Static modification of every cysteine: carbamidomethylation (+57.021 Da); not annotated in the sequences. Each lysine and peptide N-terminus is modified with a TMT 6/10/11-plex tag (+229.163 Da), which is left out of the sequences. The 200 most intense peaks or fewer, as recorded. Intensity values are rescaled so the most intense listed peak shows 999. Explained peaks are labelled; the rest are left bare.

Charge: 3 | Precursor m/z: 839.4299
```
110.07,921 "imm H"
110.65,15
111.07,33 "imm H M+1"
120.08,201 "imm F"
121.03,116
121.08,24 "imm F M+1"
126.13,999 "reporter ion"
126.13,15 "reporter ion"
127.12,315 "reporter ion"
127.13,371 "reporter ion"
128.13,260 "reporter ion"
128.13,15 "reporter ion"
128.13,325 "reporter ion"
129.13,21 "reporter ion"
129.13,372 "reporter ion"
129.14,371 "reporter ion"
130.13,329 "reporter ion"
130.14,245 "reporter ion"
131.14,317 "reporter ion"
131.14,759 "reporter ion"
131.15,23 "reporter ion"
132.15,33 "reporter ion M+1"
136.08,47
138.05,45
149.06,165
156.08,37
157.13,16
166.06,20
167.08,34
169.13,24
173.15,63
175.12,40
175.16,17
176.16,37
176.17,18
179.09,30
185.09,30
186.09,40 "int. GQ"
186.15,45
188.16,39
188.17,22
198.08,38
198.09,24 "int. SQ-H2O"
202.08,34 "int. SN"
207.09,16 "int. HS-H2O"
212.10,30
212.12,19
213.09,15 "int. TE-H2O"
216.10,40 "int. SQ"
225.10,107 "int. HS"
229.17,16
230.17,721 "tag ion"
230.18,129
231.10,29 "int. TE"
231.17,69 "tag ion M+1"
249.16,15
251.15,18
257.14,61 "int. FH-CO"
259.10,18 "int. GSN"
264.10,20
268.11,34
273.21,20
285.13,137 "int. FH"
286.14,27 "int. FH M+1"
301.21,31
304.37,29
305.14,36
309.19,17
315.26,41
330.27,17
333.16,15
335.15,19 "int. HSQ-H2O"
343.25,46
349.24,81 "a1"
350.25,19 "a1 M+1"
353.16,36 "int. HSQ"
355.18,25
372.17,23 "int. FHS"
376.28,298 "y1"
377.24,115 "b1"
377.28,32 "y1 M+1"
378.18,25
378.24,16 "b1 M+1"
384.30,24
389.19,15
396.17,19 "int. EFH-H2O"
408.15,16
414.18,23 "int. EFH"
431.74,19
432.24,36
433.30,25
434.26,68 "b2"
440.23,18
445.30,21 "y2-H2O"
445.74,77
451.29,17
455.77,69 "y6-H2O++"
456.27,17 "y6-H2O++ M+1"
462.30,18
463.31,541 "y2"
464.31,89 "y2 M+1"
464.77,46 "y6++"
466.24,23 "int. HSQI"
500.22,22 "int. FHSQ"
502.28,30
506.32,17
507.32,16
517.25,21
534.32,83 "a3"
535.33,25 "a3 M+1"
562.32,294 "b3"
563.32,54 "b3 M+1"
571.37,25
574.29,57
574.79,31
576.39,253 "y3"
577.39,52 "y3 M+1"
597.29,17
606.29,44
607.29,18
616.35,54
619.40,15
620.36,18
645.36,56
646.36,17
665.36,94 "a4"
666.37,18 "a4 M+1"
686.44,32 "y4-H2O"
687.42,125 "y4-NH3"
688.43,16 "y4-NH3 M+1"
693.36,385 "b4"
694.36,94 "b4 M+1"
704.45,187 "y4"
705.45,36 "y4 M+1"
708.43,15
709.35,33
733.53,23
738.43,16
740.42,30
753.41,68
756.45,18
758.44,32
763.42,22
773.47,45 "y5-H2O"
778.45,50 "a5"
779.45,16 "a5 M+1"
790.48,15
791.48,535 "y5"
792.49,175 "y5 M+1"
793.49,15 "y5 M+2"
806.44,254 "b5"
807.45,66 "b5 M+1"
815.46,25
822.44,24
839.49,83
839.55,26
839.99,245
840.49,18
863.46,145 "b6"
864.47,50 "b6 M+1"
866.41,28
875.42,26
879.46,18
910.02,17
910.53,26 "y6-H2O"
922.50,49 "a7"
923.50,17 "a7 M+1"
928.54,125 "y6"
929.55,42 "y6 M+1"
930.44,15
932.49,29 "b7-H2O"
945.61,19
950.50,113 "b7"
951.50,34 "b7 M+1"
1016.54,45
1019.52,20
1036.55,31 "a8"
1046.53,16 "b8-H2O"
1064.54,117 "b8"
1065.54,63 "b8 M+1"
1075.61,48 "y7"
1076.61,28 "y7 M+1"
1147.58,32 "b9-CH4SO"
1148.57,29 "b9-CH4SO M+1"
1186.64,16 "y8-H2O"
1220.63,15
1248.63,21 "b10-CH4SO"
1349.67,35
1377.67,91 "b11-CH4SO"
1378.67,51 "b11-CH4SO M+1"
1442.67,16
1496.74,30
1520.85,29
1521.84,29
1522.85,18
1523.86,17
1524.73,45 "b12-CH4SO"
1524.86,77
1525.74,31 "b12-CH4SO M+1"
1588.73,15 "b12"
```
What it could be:
#1 FGQMLGSNM[Oxidation]TEFHSQISK (prob. 99%)
Elemental formula: C104[13C]8H176N26[15N]2O33S2 | Precursor error: +2.9 ppm | Matched intensity: 80% | Bond coverage: 15 of 17 | Species: Homo sapiens | Residues whose order the peaks leave open: M9-E11

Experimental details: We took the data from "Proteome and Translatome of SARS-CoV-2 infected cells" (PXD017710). Derived from Homo sapiens. Recorded for this sample: run type: fraction series; material: cells; fraction: 7. For digestion, trypsin was used. For these measurements the instrument was Q Exactive HF and fragmentation was done by HCD.